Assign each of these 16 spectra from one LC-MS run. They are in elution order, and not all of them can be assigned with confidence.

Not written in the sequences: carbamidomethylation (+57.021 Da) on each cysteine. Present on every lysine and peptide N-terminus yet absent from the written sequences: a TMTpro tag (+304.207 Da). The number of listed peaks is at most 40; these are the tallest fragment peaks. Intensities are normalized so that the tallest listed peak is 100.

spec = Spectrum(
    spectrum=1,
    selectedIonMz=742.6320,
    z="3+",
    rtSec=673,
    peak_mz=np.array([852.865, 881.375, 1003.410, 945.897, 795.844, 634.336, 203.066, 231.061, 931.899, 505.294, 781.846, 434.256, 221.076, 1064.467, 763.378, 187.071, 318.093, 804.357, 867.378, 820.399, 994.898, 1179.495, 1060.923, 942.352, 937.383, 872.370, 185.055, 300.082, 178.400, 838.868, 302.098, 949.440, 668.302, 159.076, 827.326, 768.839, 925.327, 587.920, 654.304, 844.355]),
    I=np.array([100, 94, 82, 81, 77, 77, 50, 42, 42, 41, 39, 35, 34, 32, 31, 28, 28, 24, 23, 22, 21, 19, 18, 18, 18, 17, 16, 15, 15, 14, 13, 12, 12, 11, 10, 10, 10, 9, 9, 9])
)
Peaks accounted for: {"y2": 221.076, "b1": 434.256, "b2": 505.294, "b3": 634.336, "b4": 763.378, "b5": 820.399, "b6": 949.440, "b7": 1064.467, "b8": 1179.495, "b9++": 668.302, "b12++": 795.844, "b13++": 852.865, "b14++": 881.375, "b15++": 945.897, "b16++": 1003.410, "b17++": 1060.923, "y2-H2O": 203.066, "y3-H2O": 318.093, "b13-NH3++": 844.355, "b14-H2O++": 872.370, "b15-NH3++": 937.383, "b16-NH3++": 994.898, "EG-CO internal": 159.076, "DS[Dehydrated] internal": 185.055, "EG internal": 187.071, "DD internal": 231.061, "GED internal": 302.098}
Leading candidate: EAEEGEDDRDS[Dehydrated]ANGEDDS
P(correct): 0.85
Precursor error: -2.7 ppm | Bond coverage: 15 of 17 | Protein: Heterogeneous nuclear ribonucleoproteins C1/C2 (HNRNPC, P07910)

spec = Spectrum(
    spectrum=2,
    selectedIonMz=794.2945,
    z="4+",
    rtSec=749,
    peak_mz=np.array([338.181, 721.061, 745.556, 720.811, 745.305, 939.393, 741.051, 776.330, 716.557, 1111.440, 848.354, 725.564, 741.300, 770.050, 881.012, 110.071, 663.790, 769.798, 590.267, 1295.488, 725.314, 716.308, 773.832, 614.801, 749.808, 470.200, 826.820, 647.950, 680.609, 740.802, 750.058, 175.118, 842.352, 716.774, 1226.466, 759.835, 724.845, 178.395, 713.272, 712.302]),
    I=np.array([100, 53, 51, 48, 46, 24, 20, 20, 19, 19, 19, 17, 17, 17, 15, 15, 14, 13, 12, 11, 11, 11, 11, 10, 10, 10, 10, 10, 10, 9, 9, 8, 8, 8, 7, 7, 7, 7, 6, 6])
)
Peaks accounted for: {"y1": 175.118, "y2": 338.181, "y4": 590.267, "y6": 776.330, "y7": 939.393, "y7++": 470.200, "y9": 1111.440, "y10": 1226.466, "y11-H3PO4": 1295.488, "y12-H3PO4++": 716.774, "y14-H3PO4++": 826.820, "b8-H3PO4++": 663.790, "b10-H3PO4++": 773.832, "p-H3PO4++++": 769.798, "imm(H)": 110.071, "p-H3PO4++++ isotope": 770.050}
Leading candidate: RNS[Phospho]DRS[Phospho]EDGYHS[Phospho]DGDYGEHDYR
P(correct): 0.99
Precursor error: -0.7 ppm | Bond coverage: 7 of 21 | Protein: RNA-binding protein 5 (RBM5, P52756)

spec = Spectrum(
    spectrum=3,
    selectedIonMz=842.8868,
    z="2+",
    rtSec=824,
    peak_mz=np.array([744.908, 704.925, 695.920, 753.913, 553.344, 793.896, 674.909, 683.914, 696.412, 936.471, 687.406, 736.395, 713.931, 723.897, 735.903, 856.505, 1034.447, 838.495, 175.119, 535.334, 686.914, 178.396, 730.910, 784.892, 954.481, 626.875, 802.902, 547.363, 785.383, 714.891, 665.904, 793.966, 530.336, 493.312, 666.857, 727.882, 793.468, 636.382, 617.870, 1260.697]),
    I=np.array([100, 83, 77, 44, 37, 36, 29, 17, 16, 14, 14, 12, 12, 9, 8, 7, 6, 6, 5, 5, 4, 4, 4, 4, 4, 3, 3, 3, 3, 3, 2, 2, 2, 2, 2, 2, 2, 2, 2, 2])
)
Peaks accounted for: {"y1": 175.119, "y5": 553.344, "y6-H3PO4": 636.382, "b2-H3PO4": 530.336, "b5-H3PO4": 1034.447, "p-H3PO4++": 793.896}
Leading candidate: S[Phospho]RS[Phospho]RT[Phospho]PPAIR
P(correct): 0.90
Precursor error: +0.3 ppm | Bond coverage: 2 of 9 | Protein: Serine/arginine repetitive matrix protein 2 (SRRM2, Q9UQ35)

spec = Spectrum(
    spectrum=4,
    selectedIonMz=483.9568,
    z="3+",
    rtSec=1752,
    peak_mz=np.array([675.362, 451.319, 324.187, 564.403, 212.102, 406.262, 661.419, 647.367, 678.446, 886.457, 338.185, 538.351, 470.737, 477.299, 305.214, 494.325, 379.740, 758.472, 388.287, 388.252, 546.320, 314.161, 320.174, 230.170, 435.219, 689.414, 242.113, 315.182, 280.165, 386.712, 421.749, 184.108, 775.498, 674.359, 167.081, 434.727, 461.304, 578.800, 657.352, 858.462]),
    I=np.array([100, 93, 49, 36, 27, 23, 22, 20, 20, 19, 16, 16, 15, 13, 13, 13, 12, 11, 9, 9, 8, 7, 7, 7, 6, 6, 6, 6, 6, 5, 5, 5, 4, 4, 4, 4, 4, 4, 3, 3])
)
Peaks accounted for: {"y1": 451.319, "y2": 564.403, "y3": 678.446, "y4": 775.498, "y4++": 388.252, "b1": 406.262, "b2": 477.299, "b3": 546.320, "b4": 675.362, "b6": 886.457, "y3-NH3": 661.419, "y4-NH3": 758.472, "y4-NH3++": 379.740, "b4-H2O": 657.352, "a4": 647.367, "a6": 858.462, "PN-CO internal": 184.108, "PN internal": 212.102, "tag ion": 305.214}
Leading candidate: TAS[Dehydrated]EPNLK
P(correct): 0.85
Precursor error: +0.1 ppm | Bond coverage: 7 of 7

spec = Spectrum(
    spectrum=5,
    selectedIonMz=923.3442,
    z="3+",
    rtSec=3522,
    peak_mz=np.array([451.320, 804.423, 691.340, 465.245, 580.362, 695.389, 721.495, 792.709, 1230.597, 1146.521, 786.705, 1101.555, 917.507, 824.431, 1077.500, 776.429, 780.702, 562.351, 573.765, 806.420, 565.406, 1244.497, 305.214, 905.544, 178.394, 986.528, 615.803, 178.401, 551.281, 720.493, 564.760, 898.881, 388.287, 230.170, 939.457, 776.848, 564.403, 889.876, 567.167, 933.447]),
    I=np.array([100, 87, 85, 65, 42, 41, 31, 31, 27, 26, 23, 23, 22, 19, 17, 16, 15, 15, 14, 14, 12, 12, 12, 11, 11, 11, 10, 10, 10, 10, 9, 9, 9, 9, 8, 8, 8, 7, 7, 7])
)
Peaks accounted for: {"y1": 451.320, "y2": 580.362, "y3": 695.389, "y4": 824.431, "y5": 939.457, "b1": 465.245, "b3": 691.340, "b4": 804.423, "b5": 917.507, "y2-H2O": 562.351, "y4-H2O": 806.420, "b6-H3PO4": 986.528, "b7-H3PO4": 1101.555, "b8-H3PO4": 1230.597, "a4": 776.429, "tag ion": 305.214}
Leading candidate: CPEILS[Phospho]DES[Phospho]S[Phospho]S[Phospho]DEDEK
P(correct): 0.98
Precursor error: -1.9 ppm | Bond coverage: 9 of 15 | Protein: Protein DEK (DEK, P35659)

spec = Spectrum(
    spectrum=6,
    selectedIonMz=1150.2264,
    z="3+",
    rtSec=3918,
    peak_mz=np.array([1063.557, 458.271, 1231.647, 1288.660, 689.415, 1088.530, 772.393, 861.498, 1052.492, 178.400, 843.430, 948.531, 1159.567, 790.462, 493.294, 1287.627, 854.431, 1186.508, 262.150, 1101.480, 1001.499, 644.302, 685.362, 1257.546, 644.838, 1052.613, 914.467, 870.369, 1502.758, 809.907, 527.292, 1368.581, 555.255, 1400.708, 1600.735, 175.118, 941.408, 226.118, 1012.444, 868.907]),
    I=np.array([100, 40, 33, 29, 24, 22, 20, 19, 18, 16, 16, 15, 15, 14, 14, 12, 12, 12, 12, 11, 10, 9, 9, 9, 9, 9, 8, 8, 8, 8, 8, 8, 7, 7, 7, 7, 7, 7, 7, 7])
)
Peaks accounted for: {"y1": 175.118, "y2": 262.150, "y4": 458.271, "y8": 870.369, "y9": 941.408, "y10": 1012.444, "y12": 1186.508, "y13": 1257.546, "b2": 493.294, "b4": 689.415, "b5": 790.462, "b6": 861.498, "b7": 948.531, "b8": 1063.557, "b10": 1231.647, "b11": 1288.660, "y5-H3PO4": 527.292, "y7-H3PO4": 685.362, "y8-H3PO4": 772.393, "y9-H3PO4": 843.430, "y10-H3PO4": 914.467, "y11-H3PO4": 1001.499, "y12-H3PO4": 1088.530, "y13-H3PO4": 1159.567, "y14-H3PO4": 1287.627, "y14-NH3": 1368.581, "y15-H3PO4": 1400.708, "PAG internal": 226.118}
Leading candidate: TSPVTASDPAGPSYAAATLQASSAASSAS[Phospho]PVSR as its M+1 isotope
P(correct): 0.98
Bond coverage: 16 of 32 | Protein: DNA repair protein XRCC1 (XRCC1, P18887)

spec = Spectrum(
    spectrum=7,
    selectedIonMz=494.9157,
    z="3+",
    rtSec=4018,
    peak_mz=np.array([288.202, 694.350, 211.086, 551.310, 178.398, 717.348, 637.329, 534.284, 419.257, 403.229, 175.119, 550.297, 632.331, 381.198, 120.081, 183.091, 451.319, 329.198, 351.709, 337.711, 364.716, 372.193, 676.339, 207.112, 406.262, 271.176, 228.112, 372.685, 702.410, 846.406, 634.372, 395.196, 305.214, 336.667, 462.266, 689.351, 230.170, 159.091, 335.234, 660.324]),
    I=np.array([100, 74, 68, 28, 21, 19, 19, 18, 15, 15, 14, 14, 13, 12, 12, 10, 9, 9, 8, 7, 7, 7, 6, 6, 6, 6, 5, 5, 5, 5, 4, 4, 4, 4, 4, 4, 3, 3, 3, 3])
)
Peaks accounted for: {"y1": 175.119, "y2": 288.202, "y3": 403.229, "y4": 550.297, "y5": 637.329, "y6": 694.350, "b1": 419.257, "b2": 534.284, "b5": 846.406, "y2-NH3": 271.176, "y6-H2O": 676.339, "imm(F)": 120.081, "imm(W)": 159.091, "tag ion": 305.214}
Leading candidate: NDS[Dehydrated]WGSFDLR
P(correct): 0.90
Precursor error: +1.9 ppm | Bond coverage: 8 of 9 | Protein: FMR1-interacting protein NUFIP2 (NUFIP2, Q7Z417)

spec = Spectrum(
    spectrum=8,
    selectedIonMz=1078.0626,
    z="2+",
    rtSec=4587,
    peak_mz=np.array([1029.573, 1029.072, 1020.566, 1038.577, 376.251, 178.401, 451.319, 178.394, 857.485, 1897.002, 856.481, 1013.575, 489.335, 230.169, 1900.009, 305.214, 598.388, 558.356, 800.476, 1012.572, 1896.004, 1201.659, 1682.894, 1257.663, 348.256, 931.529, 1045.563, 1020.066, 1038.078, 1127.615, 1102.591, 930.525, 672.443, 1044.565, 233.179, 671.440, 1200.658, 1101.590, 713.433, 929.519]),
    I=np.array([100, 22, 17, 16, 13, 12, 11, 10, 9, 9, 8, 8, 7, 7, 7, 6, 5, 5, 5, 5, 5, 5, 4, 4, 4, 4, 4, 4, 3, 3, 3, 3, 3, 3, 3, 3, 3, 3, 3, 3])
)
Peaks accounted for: {"y1": 451.319, "y2": 598.388, "y5": 856.481, "y7": 1012.572, "b1": 376.251, "b2": 489.335, "b3-H3PO4": 558.356, "b4-H3PO4": 671.440, "b5-H3PO4": 800.476, "b6-H3PO4": 929.519, "b10-H3PO4": 1257.663, "a1": 348.256, "tag ion": 305.214, "b4-H3PO4 isotope": 672.443, "y5 isotope": 857.485, "b6-H3PO4 isotope": 930.525, "b6-H3PO4 2nd isotope": 931.529, "y7 isotope": 1013.575}
Leading candidate: ALS[Phospho]LEEN[Deamidated]GVGSNFK as its M+1 isotope
P(correct): 0.90
Bond coverage: 6 of 13 | Protein: Dedicator of cytokinesis protein 8 (DOCK8, Q8NF50)

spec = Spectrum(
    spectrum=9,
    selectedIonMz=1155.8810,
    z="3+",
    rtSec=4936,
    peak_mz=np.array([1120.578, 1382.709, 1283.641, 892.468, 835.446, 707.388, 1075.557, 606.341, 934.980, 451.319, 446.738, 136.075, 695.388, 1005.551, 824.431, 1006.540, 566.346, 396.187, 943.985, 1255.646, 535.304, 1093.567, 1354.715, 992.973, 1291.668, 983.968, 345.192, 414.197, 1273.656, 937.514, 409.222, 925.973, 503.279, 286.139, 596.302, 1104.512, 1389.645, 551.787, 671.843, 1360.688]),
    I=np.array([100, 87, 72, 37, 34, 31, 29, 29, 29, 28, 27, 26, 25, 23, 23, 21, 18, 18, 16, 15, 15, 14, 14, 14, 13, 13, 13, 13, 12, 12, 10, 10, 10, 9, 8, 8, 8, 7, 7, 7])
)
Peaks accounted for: {"y1": 451.319, "y2": 566.346, "y3": 695.388, "y4": 824.431, "y5": 937.514, "y6": 1104.512, "y9": 1389.645, "b2": 535.304, "b3": 606.341, "b4": 707.388, "b5": 835.446, "b6": 892.468, "b7": 1005.551, "b8": 1120.578, "b9": 1283.641, "b10": 1382.709, "y6-H3PO4": 1006.540, "y7-H3PO4": 1093.567, "y9-H3PO4": 1291.668, "y16-H3PO4++": 992.973, "a9": 1255.646, "a10": 1354.715, "GLD internal": 286.139, "QGLD internal": 414.197, "imm(Y)": 136.075}
Leading candidate: TEATQGLDYVPSAGTIS[Phospho]PTSS[Phospho]LEEDK as its M+1 isotope
P(correct): 0.75
Other candidates: TEATQGLDYVPS[Phospho]AGTISPTSS[Phospho]LEEDK as its M+1 isotope (0.15); TEATQGLDYVPSAGT[Phospho]ISPTSS[Phospho]LEEDK as its M+1 isotope (0.05)
Positional isomers that this scan does not fully resolve.
Protein: Microtubule-associated protein 1A (MAP1A, P78559)

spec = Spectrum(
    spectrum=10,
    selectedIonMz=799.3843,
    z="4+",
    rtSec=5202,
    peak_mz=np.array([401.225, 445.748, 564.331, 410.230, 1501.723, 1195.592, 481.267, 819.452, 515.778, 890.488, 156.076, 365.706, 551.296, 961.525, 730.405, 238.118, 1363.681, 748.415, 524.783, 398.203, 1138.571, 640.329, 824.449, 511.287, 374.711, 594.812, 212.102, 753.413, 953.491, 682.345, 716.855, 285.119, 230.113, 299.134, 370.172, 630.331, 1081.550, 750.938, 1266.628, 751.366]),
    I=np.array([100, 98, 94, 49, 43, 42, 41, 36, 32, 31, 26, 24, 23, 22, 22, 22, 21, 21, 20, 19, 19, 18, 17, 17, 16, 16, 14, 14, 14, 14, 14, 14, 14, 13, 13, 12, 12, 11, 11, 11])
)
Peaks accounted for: {"y1": 156.076, "y2": 285.119, "y3": 398.203, "y4": 511.287, "y5": 640.329, "y6": 753.413, "y7": 824.449, "y8": 953.491, "y10": 1081.550, "y11": 1138.571, "y12": 1195.592, "y13": 1266.628, "y14": 1363.681, "y14++": 682.345, "b3": 564.331, "b5": 748.415, "b6": 819.452, "b7": 890.488, "b8": 961.525, "y15-H2O++": 716.855, "b5-H2O": 730.405, "SAA-H2O internal": 212.102, "SAA internal": 230.113}
Leading candidate: STAPSAAAS[Phospho]ASASAAASSPAGGGAEALELLEH
P(correct): 0.75
Other candidates: STAPSAAASAS[Phospho]ASAAASSPAGGGAEALELLEH (0.15); STAPSAAASASASAAASS[Phospho]PAGGGAEALELLEH (0.05)
Positional isomers that this scan does not fully resolve.
Protein: Transcription intermediary factor 1-beta (TRIM28, Q13263)

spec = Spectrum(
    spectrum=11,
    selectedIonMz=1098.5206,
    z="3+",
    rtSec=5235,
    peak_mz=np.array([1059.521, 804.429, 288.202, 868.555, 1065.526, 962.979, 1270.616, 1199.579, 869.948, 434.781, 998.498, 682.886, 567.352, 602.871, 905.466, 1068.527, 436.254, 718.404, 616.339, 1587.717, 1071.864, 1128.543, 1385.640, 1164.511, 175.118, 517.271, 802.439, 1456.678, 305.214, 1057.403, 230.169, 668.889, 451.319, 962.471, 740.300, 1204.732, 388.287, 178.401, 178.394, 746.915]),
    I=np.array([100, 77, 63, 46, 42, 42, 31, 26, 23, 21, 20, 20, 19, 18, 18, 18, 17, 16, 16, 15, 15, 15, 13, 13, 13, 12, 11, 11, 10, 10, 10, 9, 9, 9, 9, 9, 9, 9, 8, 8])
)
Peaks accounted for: {"y1": 175.118, "y2": 288.202, "y4": 517.271, "y5": 616.339, "y7": 802.439, "y8": 962.471, "y9": 1059.521, "b1": 436.254, "b2": 868.555, "b2++": 434.781, "b5++": 567.352, "b6": 1204.732, "b6++": 602.871, "b7++": 682.886, "b8++": 718.404, "b9++": 746.915, "b10++": 804.429, "b11++": 869.948, "b12++": 905.466, "b13++": 962.979, "b14++": 998.498, "y10-H3PO4": 1128.543, "y11-H3PO4": 1199.579, "y12-H3PO4": 1270.616, "y13-H3PO4": 1385.640, "y14-H3PO4": 1456.678, "y15-H3PO4": 1587.717, "b16-H3PO4++": 1068.527, "p-H3PO4+++": 1065.526, "tag ion": 305.214}
Leading candidate: MKPPAACAGDMADAAS[Phospho]PCSVVNDLR as its M+1 isotope
P(correct): 0.99
Bond coverage: 19 of 24 | Protein: Thimet oligopeptidase (THOP1, P52888)

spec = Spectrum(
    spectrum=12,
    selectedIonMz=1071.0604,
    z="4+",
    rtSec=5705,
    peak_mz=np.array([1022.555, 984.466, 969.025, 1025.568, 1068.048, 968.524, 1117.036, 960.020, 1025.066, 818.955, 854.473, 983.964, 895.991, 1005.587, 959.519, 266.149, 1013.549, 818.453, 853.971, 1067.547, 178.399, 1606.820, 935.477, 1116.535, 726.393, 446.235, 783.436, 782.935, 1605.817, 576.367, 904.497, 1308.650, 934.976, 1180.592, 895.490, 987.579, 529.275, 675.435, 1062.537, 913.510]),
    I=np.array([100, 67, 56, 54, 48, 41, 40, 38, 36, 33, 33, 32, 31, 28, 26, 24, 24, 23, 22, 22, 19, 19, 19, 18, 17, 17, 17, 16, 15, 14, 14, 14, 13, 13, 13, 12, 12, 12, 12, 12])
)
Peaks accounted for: {"y4": 446.235, "y11": 1180.592, "y12": 1308.650, "y15": 1605.817, "y18++": 983.964, "y21++": 1116.535, "b3": 576.367, "b4": 675.435, "b7": 1005.587, "b11++": 726.393, "b12++": 782.935, "b13++": 818.453, "b14++": 853.971, "b15++": 904.497, "b16++": 968.524, "b17++": 1025.066, "y18-H3PO4++": 934.976, "y21-H3PO4++": 1067.547, "b7-H2O": 987.579, "b15-H2O++": 895.490, "b16-H2O++": 959.519, "PPA internal": 266.149, "b12++ isotope": 783.436, "b13++ isotope": 818.955, "b14++ isotope": 854.473, "b15-H2O++ isotope": 895.991, "y18-H3PO4++ isotope": 935.477, "b16-H2O++ isotope": 960.020, "b16++ isotope": 969.025, "y18++ isotope": 984.466, "b17++ isotope": 1025.568, "y21-H3PO4++ isotope": 1068.048, "y21++ isotope": 1117.036, "y15 isotope": 1606.820}
Leading candidate: TAVVQTTPPHDLAATQIPPAPPS[Phospho]PSIQGQSVLSYSPSR as its M+1 isotope
P(correct): 0.85
Bond coverage: 15 of 37 | Protein: Transmembrane protein 209 (TMEM209, Q96SK2)

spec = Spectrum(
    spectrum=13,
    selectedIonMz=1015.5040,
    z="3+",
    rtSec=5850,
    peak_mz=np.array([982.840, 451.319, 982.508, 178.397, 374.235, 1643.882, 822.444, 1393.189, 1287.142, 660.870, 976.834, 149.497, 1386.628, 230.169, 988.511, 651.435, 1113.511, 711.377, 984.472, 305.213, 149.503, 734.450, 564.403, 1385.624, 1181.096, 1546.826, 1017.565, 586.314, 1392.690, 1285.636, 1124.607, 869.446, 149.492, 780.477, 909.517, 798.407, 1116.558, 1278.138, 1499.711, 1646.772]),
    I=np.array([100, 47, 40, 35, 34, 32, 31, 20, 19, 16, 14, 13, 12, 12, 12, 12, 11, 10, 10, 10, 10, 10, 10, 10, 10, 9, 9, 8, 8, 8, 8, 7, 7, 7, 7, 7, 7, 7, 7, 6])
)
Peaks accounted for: {"y1": 451.319, "y3": 734.450, "y6": 1017.565, "y8++": 660.870, "y10": 1546.826, "y11": 1643.882, "y11++": 822.444, "y18++": 1181.096, "y20-NH3++": 1278.138, "b9-H3PO4": 1116.558, "p-H3PO4+++": 982.508, "tag ion": 305.213, "p-H3PO4+++ isotope": 982.840}
Leading candidate: S[Phospho]PNGSSSVNWPPEFRPGEPWK as its M+1 isotope
P(correct): 0.70
Other candidates: S[Phospho]PN[Deamidated]GSSSVNWPPEFRPGEPWK (0.20)
The extra dalton could be deamidation or an isotope peak.
Protein: Trinucleotide repeat-containing gene 6A protein (TNRC6A, Q8NDV7)

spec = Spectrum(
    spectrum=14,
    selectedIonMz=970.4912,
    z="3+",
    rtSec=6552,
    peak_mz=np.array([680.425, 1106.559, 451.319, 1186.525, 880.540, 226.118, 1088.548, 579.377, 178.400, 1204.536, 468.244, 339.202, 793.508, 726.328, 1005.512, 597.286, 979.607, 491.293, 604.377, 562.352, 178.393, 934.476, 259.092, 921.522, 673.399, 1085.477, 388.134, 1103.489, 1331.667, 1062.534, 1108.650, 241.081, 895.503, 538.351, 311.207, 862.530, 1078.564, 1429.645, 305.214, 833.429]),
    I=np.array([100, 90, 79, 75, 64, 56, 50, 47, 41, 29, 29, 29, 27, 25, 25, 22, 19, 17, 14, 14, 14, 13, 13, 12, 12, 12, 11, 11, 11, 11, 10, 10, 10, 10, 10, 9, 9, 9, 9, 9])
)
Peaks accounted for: {"y1": 451.319, "y2": 579.377, "y3": 680.425, "y4": 793.508, "y5": 880.540, "y6": 979.607, "y7": 1108.650, "b1": 491.293, "b2": 604.377, "b6": 1103.489, "b7": 1204.536, "b9": 1429.645, "y2-NH3": 562.352, "y5-H2O": 862.530, "b3-H3PO4": 673.399, "b4-H3PO4": 833.429, "b5-H3PO4": 934.476, "b6-H3PO4": 1005.512, "b6-H2O": 1085.477, "b7-H3PO4": 1106.559, "b7-H2O": 1186.525, "b9-H3PO4": 1331.667, "PQ internal": 226.118, "EE-H2O internal": 241.081, "EE internal": 259.092, "PQI internal": 339.202, "EEE internal": 388.134, "PQIE internal": 468.244, "PQIEE internal": 597.286, "PQIEEE internal": 726.328, "tag ion": 305.214}
Leading candidate: WLS[Phospho]CTATPQIEEEVSLTQK as its M+1 isotope
P(correct): 0.95
Bond coverage: 12 of 18 | Protein: Nuclear pore complex protein Nup98-Nup96 (NUP98, P52948)

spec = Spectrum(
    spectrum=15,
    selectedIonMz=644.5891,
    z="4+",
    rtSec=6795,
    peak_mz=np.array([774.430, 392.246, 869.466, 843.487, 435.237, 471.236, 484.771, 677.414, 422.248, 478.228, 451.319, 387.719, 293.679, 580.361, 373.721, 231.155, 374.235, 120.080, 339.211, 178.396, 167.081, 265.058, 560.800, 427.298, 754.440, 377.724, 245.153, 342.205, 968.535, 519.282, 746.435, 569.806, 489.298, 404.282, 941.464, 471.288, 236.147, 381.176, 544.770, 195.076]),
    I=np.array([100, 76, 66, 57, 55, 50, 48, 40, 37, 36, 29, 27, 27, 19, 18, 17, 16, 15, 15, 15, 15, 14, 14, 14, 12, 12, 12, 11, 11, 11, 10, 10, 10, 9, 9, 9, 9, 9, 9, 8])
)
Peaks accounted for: {"y1": 451.319, "y2": 580.361, "y3": 677.414, "y3++": 339.211, "y5": 941.464, "y5++": 471.236, "y6++": 544.770, "b1": 392.246, "b2": 489.298, "b5": 754.440, "b6": 869.466, "b7": 968.535, "y4-H3PO4": 746.435, "y4-H3PO4++": 373.721, "y5-H3PO4": 843.487, "y5-H3PO4++": 422.248, "b2-H2O": 471.288, "PS[Phospho] internal": 265.058, "PPAD internal": 381.176, "PPPAD internal": 478.228, "imm(F)": 120.080}
Leading candidate: SPPPADVSTFLAFPS[Phospho]PEK
P(correct): 0.99
Precursor error: +0.2 ppm | Bond coverage: 10 of 17 | Protein: Ran GTPase-activating protein 1 (RANGAP1, P46060) | Cleavage: one end was not made by the enzyme

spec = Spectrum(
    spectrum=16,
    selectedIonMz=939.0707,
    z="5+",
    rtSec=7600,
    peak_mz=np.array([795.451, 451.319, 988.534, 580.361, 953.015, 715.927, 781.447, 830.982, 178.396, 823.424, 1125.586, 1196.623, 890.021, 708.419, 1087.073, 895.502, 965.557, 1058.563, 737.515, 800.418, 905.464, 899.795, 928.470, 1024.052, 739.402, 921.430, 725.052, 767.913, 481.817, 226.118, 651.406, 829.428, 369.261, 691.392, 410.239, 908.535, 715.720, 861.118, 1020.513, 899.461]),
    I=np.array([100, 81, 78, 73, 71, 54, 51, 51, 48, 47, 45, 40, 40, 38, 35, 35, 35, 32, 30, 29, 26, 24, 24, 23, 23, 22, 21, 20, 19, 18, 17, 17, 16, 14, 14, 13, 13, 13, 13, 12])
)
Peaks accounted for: {"y1": 451.319, "y2": 580.361, "y3": 708.419, "y4": 795.451, "y5": 908.535, "y6": 965.557, "y7": 1125.586, "y8": 1196.623, "y11++": 739.402, "y12++": 767.913, "b1": 737.515, "b1++": 369.261, "b3++": 481.817, "b6++": 651.406, "b7++": 715.927, "b8++": 781.447, "b9++": 830.982, "b10++": 895.502, "b11++": 953.015, "b12++": 988.534, "b13++": 1024.052, "y3-NH3": 691.392, "b14-H3PO4++": 1058.563, "b15-H3PO4++": 1087.073, "PQ internal": 226.118}
Leading candidate: KPQPELEMVEDAAS[Phospho]GPESLDCLAGPALACGLSQEK as its M+1 isotope
P(correct): 0.85
Other candidates: KPQPELEMVEDAASGPES[Phospho]LDCLAGPALACGLSQEK as its M+1 isotope (0.15)
Positional isomers that this scan does not fully resolve.
Bond coverage: 20 of 34 | Protein: Period circadian protein homolog 2 (PER2, O15055)

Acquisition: Sample species: Homo sapiens. The study examines the dependency of acute leukemia cells on noncanonical PI3Kγ signaling, including PAK1 as a substrate, and the effects of the PI3Kγ inhibitor eganelisib. These runs are two injections of one TMTpro-18plex multiplexed phosphopeptide-enriched sample, so the conditions are mixed within each run. Conditions of this sample: extract: phosphopeptide enrichment (Fe-NTA). The peptides result from digestion with trypsin. The spectra come from Orbitrap Fusion Lumos, and fragmentation was by HCD.